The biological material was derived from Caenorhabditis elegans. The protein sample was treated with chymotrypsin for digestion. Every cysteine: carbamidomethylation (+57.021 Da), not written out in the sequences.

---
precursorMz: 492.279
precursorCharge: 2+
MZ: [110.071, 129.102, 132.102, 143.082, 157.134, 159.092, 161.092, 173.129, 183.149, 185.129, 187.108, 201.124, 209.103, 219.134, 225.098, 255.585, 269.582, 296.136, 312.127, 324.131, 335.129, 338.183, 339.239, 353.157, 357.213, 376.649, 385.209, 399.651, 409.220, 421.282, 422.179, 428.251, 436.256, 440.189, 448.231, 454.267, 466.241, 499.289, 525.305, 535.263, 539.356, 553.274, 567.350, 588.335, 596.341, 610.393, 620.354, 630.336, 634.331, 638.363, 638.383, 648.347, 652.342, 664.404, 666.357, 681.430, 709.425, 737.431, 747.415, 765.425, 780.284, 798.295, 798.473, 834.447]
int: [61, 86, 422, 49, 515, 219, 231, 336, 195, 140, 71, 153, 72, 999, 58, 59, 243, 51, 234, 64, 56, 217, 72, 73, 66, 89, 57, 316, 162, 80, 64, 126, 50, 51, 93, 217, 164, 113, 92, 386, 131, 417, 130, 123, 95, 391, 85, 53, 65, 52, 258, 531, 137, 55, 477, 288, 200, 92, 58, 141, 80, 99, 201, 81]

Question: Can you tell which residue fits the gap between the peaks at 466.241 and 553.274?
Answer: The step is 87.033; serine (S) has residue mass 87.032 and matches it.

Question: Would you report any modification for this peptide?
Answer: No.

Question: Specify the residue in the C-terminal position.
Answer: It is leucine or isoleucine (L/I).

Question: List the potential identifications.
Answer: ISHAGSLVSL
Chance of being right: 99%

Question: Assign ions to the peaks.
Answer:
ion	m/z
y1+	132.102
y2+	219.134
b2+	201.124
b3+	338.183
b4+	409.220
b5+	466.241
b6+	553.274
b7+	666.357
b8+	765.425
b5-H2O+	448.231
b6-H2O+	535.263
b7-H2O+	648.347
b8-H2O+	747.415
b9-H2O+	834.447
a2+	173.129
a7+	638.363
a8+	737.431
int. VS	187.108
int. HA	209.103
int. SH	225.098
int. SHA	296.136
int. SHAG	353.157
int. GSLV	357.213
immonium H	110.071

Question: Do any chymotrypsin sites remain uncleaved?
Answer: The enzyme failed to cut after L7, giving a count of 1.